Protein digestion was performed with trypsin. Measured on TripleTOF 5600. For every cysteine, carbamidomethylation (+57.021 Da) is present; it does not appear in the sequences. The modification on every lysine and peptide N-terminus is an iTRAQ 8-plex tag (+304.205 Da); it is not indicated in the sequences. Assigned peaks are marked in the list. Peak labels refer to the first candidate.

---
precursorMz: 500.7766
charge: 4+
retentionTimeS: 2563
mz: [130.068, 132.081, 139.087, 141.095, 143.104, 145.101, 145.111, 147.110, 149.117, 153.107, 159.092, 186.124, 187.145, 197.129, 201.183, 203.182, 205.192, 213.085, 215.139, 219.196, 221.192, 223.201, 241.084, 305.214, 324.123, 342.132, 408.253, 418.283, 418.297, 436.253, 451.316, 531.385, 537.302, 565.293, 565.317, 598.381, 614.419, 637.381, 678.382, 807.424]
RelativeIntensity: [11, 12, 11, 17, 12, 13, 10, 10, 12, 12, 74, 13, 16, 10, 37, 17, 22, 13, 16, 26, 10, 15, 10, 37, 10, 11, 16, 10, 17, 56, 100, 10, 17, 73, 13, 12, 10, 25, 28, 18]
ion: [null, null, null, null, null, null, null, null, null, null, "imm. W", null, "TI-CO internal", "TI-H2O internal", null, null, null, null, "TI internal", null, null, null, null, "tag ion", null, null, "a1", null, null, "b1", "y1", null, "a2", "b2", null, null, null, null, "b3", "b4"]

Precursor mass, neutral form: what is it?
Taking the proton mass 1.00728 off the m/z and then multiplying by 4 gives 1999.077 Da.

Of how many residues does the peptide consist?
Number of residues: 11.

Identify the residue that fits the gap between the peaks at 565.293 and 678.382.
Gap 113.089: leucine or isoleucine (L/I), residue mass 113.084.

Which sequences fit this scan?
MELEETINVWK - 99%

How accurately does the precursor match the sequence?
theoretical_mz=500.7800; error=-6.8 ppm.

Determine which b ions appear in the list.
b1, b2, b3 and b4.